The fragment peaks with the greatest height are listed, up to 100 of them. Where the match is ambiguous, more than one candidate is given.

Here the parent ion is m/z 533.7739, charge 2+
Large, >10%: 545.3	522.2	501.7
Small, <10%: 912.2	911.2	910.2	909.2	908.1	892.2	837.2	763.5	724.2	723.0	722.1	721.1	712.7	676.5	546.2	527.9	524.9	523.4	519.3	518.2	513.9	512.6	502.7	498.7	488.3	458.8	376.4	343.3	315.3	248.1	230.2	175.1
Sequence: [TMT6plex]-LSDMSER
Confidence: firm
Modified residues: a TMT 6/10/11-plex tag on the N-terminus
Chemical formula: C40[13C]4H76N11[15N]O16S
Fragment matches: 522.2 (y4+) | 545.3 (b3+) | 676.5 (b4+) | 524.9 (precursor-H2O++) | 892.2 (b6+) | 724.2 (y6+) | 343.3 (b1+) | 763.5 (b5+) | 546.2 (b3+ isotope) | 523.4 (y4+ isotope)

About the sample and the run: Species sampled: Homo sapiens. Proteolysis: trypsin. MS/MS on Orbitrap Fusion, fragmentation by CID. Fragment tolerance: 0.5 m/z.